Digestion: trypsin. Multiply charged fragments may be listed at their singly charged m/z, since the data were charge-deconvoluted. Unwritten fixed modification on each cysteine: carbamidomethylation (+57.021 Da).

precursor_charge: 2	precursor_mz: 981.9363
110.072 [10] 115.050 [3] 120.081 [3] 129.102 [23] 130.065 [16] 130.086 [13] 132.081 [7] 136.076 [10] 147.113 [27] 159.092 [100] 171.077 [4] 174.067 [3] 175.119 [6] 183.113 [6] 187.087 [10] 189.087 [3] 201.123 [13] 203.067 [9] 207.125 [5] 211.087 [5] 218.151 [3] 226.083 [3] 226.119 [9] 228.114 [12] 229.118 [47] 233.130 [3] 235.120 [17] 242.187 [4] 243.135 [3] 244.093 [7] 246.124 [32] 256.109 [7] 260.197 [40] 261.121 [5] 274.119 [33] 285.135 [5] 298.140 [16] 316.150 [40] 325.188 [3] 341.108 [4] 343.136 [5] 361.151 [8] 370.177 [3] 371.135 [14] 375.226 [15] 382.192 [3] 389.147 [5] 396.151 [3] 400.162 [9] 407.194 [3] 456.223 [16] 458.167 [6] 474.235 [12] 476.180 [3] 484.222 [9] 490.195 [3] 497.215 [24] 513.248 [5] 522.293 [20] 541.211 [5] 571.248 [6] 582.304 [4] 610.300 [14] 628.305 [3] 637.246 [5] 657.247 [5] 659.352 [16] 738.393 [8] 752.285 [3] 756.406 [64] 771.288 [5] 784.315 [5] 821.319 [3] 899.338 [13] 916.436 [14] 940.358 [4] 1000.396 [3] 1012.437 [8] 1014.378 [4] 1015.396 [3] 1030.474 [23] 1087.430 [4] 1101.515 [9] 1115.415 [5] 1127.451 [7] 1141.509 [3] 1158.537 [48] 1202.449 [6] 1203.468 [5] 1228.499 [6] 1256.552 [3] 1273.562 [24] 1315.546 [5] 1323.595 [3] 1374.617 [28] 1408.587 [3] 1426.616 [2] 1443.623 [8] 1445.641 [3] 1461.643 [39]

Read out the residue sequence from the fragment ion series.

In neutral form, the 2+ precursor at m/z 981.9363 has a mass of 1961.858 Da.

The y-ion series, read from the C-terminus, with a start of 19.018 (water plus a proton):
y1 147.113: +128.095 = K
y2 260.197: +113.084 = L/I
y3 375.226: +115.029 = D
y4 522.293: +147.067 = F
y5 659.352: +137.059 = H
y6 756.406: +97.054 = P
y7 916.436: +160.030 = C(+57.02)
y8 1030.474: +114.038 = N
y9 1101.515: +71.041 = A
y10 1158.537: +57.022 = G
y11 1273.562: +115.025 = D
y12 1374.617: +101.055 = T
y13 1461.643: +87.026 = S
From the last y ion to the intact peptide (MH+): 501.22 = a stretch that the mass alone does not identify

b series, read from the N-terminus, beginning at a proton (1.007):
b2 229.118: +228.111 = maybe D + L/I, or E + V, or M + P; order not shown
b3 316.150: +87.032 = S

Given the precursor mass, the b ion at 316.150 and the y ion at 1461.643 break bonds that are 186.08 apart: W

What the steps support is <gap 228.111>SWSTDGANCPHFDLK; they leave the rest open. I and L are not distinguished.

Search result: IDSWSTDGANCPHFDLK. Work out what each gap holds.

- ID: calculated 228.111, observed 228.111
Total: 1961.858 Da calculated, 1961.858 Da from the precursor.

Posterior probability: 0.99
Matched peaks:
imm H 110.072
imm F 120.081
y1-H2O 129.102
y1-NH3 130.086
y1 147.113
imm W 159.092
int. ST-H2O 171.077
int. ST 189.087
a2 201.123
int. DS 203.067
int. PH-CO 207.125
b2 229.118
int. PH 235.120
y2-H2O 242.187
int. DGA 244.093
int. SW-CO 246.124
int. SW-H2O 256.109
y2 260.197
int. SW 274.119
int. HF 285.135
b3-H2O 298.140
b3 316.150
int. SWS 361.151
int. DSW-H2O 371.135
y3 375.226
int. DSW 389.147
int. HFD 400.162
int. DSWS 476.180
b4-H2O 484.222
int. WSTD 490.195
int. PHFD 497.215
int. HFDL 513.248
y4 522.293
b5-H2O 571.248
int. PHFDL 610.300
y5 659.352
y6-H2O 738.393
y6 756.406
y7 916.436
y8 1030.474
y9 1101.515
y10-NH3 1141.509
y10 1158.537
y11 1273.562
y12 1374.617
y13-H2O 1443.623
y13 1461.643